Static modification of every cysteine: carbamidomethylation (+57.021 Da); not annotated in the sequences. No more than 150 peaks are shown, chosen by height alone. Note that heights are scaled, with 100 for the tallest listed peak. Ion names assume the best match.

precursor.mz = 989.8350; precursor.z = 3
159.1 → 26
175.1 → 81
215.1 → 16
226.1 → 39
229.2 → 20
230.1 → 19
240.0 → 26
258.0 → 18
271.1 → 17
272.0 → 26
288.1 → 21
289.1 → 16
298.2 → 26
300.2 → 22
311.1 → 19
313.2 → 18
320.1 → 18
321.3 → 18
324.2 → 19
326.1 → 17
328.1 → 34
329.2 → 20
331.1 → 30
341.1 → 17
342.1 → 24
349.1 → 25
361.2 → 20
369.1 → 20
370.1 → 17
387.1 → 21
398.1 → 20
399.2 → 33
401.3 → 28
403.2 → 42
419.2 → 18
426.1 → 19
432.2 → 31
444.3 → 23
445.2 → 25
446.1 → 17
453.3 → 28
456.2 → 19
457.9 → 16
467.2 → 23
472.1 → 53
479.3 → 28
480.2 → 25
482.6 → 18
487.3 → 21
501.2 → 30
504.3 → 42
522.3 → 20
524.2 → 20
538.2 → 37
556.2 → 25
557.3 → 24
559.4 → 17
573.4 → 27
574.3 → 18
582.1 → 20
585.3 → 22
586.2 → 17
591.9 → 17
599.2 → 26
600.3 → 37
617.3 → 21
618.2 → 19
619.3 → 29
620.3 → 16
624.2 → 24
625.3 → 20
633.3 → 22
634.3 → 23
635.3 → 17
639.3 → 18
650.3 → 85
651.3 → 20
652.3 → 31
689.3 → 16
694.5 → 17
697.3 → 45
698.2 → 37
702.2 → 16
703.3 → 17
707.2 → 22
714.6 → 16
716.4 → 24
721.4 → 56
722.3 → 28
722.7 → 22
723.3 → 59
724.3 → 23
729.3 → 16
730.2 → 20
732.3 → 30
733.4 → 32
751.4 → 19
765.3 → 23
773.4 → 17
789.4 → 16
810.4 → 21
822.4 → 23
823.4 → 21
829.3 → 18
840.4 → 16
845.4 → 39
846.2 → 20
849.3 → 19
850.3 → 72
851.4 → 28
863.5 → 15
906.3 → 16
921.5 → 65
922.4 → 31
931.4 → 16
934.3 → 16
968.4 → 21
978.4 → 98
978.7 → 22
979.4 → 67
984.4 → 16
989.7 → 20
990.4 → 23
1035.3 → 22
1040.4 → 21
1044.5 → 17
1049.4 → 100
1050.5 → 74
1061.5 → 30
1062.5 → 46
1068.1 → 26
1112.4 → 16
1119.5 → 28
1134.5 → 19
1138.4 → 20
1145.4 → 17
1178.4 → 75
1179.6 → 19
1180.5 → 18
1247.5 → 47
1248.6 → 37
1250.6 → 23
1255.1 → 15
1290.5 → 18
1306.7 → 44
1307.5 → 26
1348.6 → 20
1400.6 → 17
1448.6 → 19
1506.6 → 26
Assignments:
ion	m/z
y1	175.1
y3	331.1
y4	432.2
y6	650.3
y7	721.4
y8	850.3
y9	921.5
y10	978.4
y11	1049.4
y12	1178.4
y13	1306.7
y15	1506.6
y16++	810.4
b2	215.1
b3	328.1
b4	399.2
b5	585.3
b6	732.3
b7	789.4
b12	1348.6
W immonium	159.1
y6 M+1	651.3
y7 M+1	722.3
y8 M+1	851.4
y9 M+1	922.4
y11 M+1	1050.5
y13 M+1	1307.5
Best candidate: VDIAWFGPLSYVLAEQEAGAEAFATGVR - very high
Modified residues: none | Elemental formula: C137H203N33O41 | Calculated monoisotopic mass: 2966.4814 Da | Error: +0.6 ppm | Explained intensity: 29% | Bond coverage: 19 of 27 | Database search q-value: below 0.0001 | Source protein: Phosphonate ABC transporter, periplasmic phosphonate-binding protein (Tery_4993, Q10V17) | Neutral mass: 2966.483 Da | Order not fixed by the main ion series: V1-D2, P8-V12, A14-E15, F23-A24, G26-V27

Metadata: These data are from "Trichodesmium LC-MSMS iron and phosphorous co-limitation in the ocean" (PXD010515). Species sampled: Trichodesmium erythraeum IMS101. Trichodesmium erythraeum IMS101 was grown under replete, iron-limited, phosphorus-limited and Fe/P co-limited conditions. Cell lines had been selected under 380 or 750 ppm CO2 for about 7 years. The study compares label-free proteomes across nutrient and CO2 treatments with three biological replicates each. Sample details: strain: IMS101. Digestion of the proteins employed trypsin. Recorded on Orbitrap Fusion. Fragment masses are of low resolution, good to about 0.5 m/z.